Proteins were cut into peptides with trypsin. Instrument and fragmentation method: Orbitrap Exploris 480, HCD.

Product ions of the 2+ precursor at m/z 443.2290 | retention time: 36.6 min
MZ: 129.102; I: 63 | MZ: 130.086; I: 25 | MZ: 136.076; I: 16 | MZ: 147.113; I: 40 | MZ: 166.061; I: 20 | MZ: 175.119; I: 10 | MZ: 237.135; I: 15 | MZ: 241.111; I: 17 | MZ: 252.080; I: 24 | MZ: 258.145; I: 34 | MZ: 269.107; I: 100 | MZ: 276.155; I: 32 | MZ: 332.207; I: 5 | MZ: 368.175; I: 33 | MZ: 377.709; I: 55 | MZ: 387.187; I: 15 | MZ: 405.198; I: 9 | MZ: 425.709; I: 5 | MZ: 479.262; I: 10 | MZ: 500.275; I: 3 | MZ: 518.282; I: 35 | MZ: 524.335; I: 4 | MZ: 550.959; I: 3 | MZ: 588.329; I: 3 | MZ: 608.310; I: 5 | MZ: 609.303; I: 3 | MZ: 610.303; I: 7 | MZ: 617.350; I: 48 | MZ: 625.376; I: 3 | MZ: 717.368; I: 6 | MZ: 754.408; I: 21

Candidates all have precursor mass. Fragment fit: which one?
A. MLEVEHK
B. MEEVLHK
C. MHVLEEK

The answer is C. b and y ions matched in the spectrum: 3 for A, 4 for B and 10 for C.

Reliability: confident, 99%
Fragment ions: [(147.113, "y1 +K"), (276.155, "y2 +E"), (405.198, "y3 +E"), (518.282, "y4 +L"), (617.350, "y5 +V"), (754.408, "y6 +H"), (377.709, "y6(2+)"), (269.107, "b2 +MH"), (368.175, "b3 +V"), (610.303, "b5 +LE"), (129.102, "y1-H2O"), (130.086, "y1-NH3"), (258.145, "y2-H2O"), (387.187, "y3-H2O"), (500.275, "y4-H2O"), (241.111, "a2"), (237.135, "internal HV"), (479.262, "internal HVLE")]